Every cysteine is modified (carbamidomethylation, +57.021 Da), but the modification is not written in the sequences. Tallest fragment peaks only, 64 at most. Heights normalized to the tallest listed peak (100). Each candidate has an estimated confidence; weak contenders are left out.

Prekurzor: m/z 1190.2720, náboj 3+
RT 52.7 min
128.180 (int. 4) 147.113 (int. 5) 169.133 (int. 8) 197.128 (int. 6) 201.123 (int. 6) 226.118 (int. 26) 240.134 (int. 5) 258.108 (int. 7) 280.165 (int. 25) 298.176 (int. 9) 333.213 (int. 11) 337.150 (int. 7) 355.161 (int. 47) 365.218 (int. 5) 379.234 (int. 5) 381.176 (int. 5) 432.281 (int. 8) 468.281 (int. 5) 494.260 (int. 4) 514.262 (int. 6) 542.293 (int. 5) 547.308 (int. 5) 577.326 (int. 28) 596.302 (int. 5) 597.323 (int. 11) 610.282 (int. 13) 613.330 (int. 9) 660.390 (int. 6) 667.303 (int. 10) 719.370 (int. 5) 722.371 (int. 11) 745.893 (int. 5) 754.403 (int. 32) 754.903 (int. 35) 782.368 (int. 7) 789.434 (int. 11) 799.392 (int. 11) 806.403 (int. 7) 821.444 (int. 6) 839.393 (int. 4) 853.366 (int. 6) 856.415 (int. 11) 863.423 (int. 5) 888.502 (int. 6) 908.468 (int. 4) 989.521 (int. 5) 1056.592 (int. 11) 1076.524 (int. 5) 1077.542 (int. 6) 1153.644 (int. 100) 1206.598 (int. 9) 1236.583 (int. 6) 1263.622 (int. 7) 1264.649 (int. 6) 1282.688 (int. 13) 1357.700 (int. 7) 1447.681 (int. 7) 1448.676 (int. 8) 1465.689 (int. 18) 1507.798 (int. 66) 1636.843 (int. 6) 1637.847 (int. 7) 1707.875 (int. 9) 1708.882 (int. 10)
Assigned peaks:
147.113 y1
169.133 PV-CO internal
197.128 PV internal
201.123 VT internal
226.118 QP internal
240.134 b3-H2O
258.108 QE internal
280.165 PVT-H2O internal
298.176 PVT internal
333.213 y3
337.150 EPQ-H2O internal
355.161 EPQ internal
365.218 PPAV internal
381.176 EGPP internal
432.281 y4
468.281 PVTVA internal
494.260 PPAVE internal
542.293 b6
547.308 y5
577.326 y11(2+)
596.302 b7-NH3
597.323 PVTVAE internal
610.282 PPGETQ internal
613.330 b7
660.390 y6
745.893 y14-NH3(2+)
754.403 y14(2+)
754.903 y14(2+) 13C
782.368 b9-NH3
789.434 y7
799.392 b9
839.393 b10-NH3
856.415 b10
888.502 y8
1056.592 y10
1153.644 y11
1236.583 b14
1282.688 y12
1447.681 b16-H2O
1448.676 b16-H2O 13C
1465.689 b16
1507.798 y14
1636.843 y15
1637.847 y15 13C
1707.875 y16
1708.882 y16 13C
Best match: VSAVNAAGEGPPGETQPVTVAEPQEPPAVELDVSVK
Posterior probability: 0.99
Molecular formula: C155H250N40O56; Mass error: -0.1 ppm; Explained intensity: 85%; Backbone bonds with an ion: 19 of 35; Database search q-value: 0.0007; Source protein: Titin (TTN, Q8WZ42); Position in protein: 16003-16038; Species: Homo sapiens

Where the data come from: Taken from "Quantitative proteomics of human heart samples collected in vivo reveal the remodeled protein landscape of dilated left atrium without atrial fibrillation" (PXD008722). The sample derives from Homo sapiens. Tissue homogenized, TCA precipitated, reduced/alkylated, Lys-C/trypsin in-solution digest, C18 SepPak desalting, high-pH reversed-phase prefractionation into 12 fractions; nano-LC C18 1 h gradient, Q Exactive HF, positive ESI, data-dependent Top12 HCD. Sample conditions: material: right atrium biopsy; clinical group: mitral valve regurgitation; fraction: 1. Protein digestion was performed with trypsin. Fragmented by HCD.